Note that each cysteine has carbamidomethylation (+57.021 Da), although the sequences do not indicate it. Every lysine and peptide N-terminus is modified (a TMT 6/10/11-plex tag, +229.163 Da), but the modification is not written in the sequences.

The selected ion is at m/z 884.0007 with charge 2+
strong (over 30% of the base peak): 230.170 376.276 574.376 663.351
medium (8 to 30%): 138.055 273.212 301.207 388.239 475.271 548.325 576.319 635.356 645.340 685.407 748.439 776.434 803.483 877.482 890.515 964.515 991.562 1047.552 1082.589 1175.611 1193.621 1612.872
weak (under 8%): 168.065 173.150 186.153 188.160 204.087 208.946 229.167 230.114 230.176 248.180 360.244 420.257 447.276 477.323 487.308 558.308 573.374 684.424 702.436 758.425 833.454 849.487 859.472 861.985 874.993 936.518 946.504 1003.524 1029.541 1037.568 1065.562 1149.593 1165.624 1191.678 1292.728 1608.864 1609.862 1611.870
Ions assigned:
230.114 → int. TQ
230.170 → whole tag
273.212 → a1
301.207 → b1
360.244 → a2
376.276 → y1
388.239 → b2
447.276 → a3
475.271 → b3
477.323 → y2
548.325 → a4
558.308 → b4-H2O
574.376 → y3
576.319 → b4
635.356 → a5
645.340 → b5-H2O
663.351 → b5
684.424 → y4-H2O
685.407 → y4-NH3
702.436 → y4
748.439 → a6
758.425 → b6-H2O
776.434 → b6
803.483 → y5
849.487 → a7
859.472 → b7-H2O
874.993 → parent-H2O++
877.482 → b7
890.515 → y6
936.518 → a8
946.504 → b8-H2O
964.515 → b8
991.562 → y7
1037.568 → a9
1047.552 → b9-H2O
1065.562 → b9
1165.624 → a10
1175.611 → b10-H2O
1191.678 → y9
1193.621 → b10
1292.728 → y10
Candidate peptides:
* ASSTSLTSTQPTK	99%
Mods: only the fixed ones | Error: +2.3 ppm | Matched intensity: 84% | Cleavages seen: 12 of 12 | Source protein: Nuclear pore complex protein Nup214 (NUP214, P35658) | Location: 1352-1364 | Species: Homo sapiens | Neutral mass: 1765.987 Da | Residues whose order the peaks leave open: none

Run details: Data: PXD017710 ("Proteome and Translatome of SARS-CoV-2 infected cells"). The sample was obtained from Homo sapiens. Sample conditions: run type: fraction series; material: cells; fraction: 5. Enzymatic digestion was performed using trypsin. These are HCD spectra acquired on Q Exactive HF.